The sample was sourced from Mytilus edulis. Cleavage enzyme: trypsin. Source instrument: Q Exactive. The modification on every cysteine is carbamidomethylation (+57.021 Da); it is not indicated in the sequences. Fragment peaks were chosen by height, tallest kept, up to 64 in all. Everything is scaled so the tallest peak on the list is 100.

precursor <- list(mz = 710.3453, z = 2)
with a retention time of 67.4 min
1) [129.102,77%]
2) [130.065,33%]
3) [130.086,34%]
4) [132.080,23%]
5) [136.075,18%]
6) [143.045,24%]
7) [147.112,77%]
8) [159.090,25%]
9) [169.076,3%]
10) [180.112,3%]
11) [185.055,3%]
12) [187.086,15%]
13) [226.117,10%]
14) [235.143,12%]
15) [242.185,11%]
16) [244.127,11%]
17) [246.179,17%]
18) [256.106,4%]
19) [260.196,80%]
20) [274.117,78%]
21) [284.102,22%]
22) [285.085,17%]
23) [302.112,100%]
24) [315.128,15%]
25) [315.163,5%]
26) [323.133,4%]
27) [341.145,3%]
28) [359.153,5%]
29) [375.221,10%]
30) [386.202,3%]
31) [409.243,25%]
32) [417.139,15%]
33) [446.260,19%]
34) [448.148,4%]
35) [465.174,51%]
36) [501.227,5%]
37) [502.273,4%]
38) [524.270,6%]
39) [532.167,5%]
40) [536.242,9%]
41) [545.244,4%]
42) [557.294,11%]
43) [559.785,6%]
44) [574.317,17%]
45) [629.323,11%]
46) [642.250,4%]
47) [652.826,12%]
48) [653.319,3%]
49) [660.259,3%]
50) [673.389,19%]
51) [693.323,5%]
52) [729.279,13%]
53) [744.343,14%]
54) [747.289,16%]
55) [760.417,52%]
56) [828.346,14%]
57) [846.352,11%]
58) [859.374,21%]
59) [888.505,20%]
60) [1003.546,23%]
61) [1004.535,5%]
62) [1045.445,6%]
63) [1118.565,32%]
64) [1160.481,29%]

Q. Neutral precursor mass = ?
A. Neutral mass = 2 × (m/z − 1.00728) = 1418.676 Da.

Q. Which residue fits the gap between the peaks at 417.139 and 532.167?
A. The peaks are 115.028 apart, matching aspartate (D) with residue mass 115.027.

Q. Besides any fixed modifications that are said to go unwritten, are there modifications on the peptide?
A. No.

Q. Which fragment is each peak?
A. y1 147.112; y2 260.196; y3 375.221; y4 446.260; y5 574.317; y6 673.389; y7 760.417; y8 888.505; y9 1003.546; y9^2 502.273; y10 1118.565; y10^2 559.785; y11^2 652.826; b2 302.112; b3 417.139; b4 532.167; b5 660.259; b6 747.289; b7 846.352; b9 1045.445; b10 1160.481; y1-H2O 129.102; y1-NH3 130.086; y2-H2O 242.185; y5-NH3 557.294; b2-H2O 284.102; b5-H2O 642.250; b6-H2O 729.279; b7-H2O 828.346; a2 274.117; internal DK 244.127; internal QAD 315.128; internal SVQ 315.163; internal DDK 359.153; internal SVQA 386.202; W immonium 159.090

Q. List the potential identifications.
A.
  DWDDKSVQADIK (strong, 90%)

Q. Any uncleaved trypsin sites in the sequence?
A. Missed after K5; count 1.

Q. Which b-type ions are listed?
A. b2, b3, b4, b5, b6, b7, b9 and b10.